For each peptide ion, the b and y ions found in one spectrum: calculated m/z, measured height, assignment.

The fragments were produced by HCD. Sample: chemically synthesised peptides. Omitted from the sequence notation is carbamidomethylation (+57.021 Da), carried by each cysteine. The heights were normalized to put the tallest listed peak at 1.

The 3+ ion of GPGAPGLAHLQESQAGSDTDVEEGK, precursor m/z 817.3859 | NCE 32
147.113(0.14) [y1] 155.081(0.45) [b2] 204.134(0.25) [y2] 212.103(0.85) [b3]
283.140(0.88) [b4] 333.177(0.28) [y3] 379.701(0.04) [b9^2] 436.243(0.02) [b10^2]
437.214(0.06) [b6] 446.698(0.02) [y8^2] 462.219(0.22) [y4] 550.298(0.02) [b7]
561.288(0.12) [y5] 564.793(0.04) [b12^2] 672.339(0.01) [b14^2] 676.315(0.14) [y6]
707.857(0.04) [b15^2] 758.394(0.07) [b9] 777.362(0.14) [y7] 837.398(0.02) [b18^2]
871.478(0.03) [b10] 892.389(0.15) [y8] 915.411(0.07) [y17^2] 950.930(0.05) [y18^2]
979.421(0.10) [y9] 999.537(0.01) [b11] 1007.472(0.05) [y19^2] 1035.982(0.01) [y20^2]
1036.443(0.67) [y10] 1059.490(0.03) [b22^2] 1084.509(1.00) [y21^2] 1107.480(0.26) [y11]
1120.027(0.02) [y22^2] 1128.580(0.02) [b12] 1148.538(0.16) [y23^2] 1215.612(0.04) [b13]
1235.539(0.12) [y12] 1322.571(0.05) [y13] 1414.707(0.05) [b15] 1451.613(0.04) [y14]
1471.729(0.01) [b16] 1579.672(0.02) [y15] 1692.756(0.07) [y16] 1829.815(0.02) [y17]

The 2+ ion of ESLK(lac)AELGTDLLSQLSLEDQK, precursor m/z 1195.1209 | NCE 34
147.113(0.32) [y1] 217.082(0.27) [b2] 275.171(0.44) [y2] 330.166(0.25) [b3]
390.198(0.48) [y3] 519.241(0.49) [y4] 530.282(0.21) [b4] 601.319(0.21) [b5]
632.325(0.46) [y5] 715.375(0.08) [b13^2] 719.357(1.00) [y6] 730.362(0.16) [b6]
832.441(0.46) [y7] 960.500(0.12) [y8] 1047.532(0.66) [y9] 1160.616(0.30) [y10]
1273.700(0.16) [y11] 1388.727(0.11) [y12] 1546.796(0.28) [y14] 1659.880(0.11) [y15]
1788.923(0.10) [y16]

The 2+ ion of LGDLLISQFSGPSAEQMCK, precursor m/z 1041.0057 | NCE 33
147.113(0.11) [y1] 171.113(0.05) [b2] 286.140(1.00) [b3] 307.143(0.27) [y2]
399.224(0.79) [b4] 438.184(0.17) [y3] 512.308(0.48) [b5] 566.242(0.20) [y4]
625.392(0.05) [b6] 695.285(0.19) [y5] 766.322(0.10) [y6] 950.407(0.35) [y8]
1007.428(0.40) [y9] 1094.460(0.55) [y10] 1241.529(0.34) [y11] 1456.620(0.56) [y13]
1569.704(0.19) [y14]